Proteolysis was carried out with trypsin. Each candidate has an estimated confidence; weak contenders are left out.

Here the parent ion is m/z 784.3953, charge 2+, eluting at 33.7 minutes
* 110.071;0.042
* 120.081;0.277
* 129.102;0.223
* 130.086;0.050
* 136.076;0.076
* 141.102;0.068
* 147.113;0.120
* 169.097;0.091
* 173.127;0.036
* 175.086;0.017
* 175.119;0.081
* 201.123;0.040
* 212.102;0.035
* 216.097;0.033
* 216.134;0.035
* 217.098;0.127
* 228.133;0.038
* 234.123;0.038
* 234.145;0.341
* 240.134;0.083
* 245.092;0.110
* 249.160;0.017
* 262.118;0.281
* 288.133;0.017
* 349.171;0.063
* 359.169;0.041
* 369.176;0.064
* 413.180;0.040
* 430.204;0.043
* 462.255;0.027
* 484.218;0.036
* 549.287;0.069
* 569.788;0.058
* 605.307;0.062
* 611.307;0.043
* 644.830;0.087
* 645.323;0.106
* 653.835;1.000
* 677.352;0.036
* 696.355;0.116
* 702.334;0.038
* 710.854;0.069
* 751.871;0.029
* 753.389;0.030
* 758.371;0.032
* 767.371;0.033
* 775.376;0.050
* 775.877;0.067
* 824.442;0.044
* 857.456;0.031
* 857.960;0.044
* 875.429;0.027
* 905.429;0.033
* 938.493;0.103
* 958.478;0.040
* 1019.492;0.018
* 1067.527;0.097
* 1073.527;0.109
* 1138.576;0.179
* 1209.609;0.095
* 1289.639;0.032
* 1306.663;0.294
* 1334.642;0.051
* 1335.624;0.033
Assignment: FNPAAENKFSLDSK
Assignment confidence: near certain, 99%
Calculated mass: 1566.7678 Da; Explained intensity: 82%; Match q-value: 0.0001; Observed mass: 1566.776 Da; Order not shown by the fragments: N7-K8
Interpreted peaks: 120.081: Imm-F; 129.102: y1-H2O; 130.086: y1-NH3; 141.102: internal PA-CO; 147.113: y1; 169.097: internal PA; 173.127: internal SL-CO; 201.123: internal SL; 212.102: internal NP; 216.134: y2-H2O; 234.123: a2; 234.145: y2; 240.134: internal PAA; 245.092: b2-NH3; 262.118: b2; 349.171: y3; 359.169: b3; 369.176: internal PAAE; 413.180: b4-NH3; 430.204: b4; 462.255: y4; 484.218: b5-NH3; 549.287: y5; 569.788: y10++; 605.307: y11++; 644.830: y12-H2O++; 645.323: y12-NH3++; 653.835: y12++; 696.355: y6; 702.334: b13-H2O++; 710.854: y13++; 775.877: parent-NH3++; 938.493: y8; 1019.492: b9; 1067.527: y9; 1138.576: y10; 1209.609: y11; 1289.639: y12-NH3; 1306.663: y12; 1334.642: b12